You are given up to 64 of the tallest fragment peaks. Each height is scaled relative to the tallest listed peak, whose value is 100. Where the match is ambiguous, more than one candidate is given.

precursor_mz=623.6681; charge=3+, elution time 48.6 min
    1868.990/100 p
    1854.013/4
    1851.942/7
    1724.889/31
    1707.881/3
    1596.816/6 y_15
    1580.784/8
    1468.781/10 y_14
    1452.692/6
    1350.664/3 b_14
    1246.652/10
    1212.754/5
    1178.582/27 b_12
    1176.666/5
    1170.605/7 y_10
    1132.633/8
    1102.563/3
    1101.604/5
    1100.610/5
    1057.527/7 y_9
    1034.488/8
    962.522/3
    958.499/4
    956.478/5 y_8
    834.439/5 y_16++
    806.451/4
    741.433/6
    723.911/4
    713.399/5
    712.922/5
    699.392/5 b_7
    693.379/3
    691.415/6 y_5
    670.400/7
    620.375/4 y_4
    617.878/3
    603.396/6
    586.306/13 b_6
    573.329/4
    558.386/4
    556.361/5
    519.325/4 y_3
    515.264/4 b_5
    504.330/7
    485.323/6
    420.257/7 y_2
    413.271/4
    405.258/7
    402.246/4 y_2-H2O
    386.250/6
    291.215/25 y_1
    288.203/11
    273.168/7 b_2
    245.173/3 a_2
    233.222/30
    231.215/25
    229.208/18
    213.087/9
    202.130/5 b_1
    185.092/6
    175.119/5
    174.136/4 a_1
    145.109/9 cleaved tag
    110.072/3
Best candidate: (+144.10)-GAQGGAILTGADATVEK(+144.10), carrying a sodium ion in place of a proton (+21.982 Da) at an undetermined site (strong)
From protein: Carbamoyl phosphate synthase small chain (carA, Q50983) | Protein's organism: Neisseria gonorrhoeae

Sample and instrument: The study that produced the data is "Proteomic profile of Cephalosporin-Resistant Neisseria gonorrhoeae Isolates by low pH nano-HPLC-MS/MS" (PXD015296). organism=Neisseria gonorrhoeae. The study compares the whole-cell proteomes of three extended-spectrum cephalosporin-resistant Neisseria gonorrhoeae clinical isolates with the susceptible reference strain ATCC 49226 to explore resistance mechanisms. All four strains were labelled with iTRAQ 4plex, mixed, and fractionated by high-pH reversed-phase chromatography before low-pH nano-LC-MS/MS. Sample conditions: material: cells; medium: GC agar; time: 20 h growth; extract: whole-cell lysate, tryptic peptides; itraq channels: reference strain ATCC 49226 (114) and three cephalosporin-resistant clinical isolates (115, 116, 117). For digestion, trypsin was used. Source instrument: Q Exactive.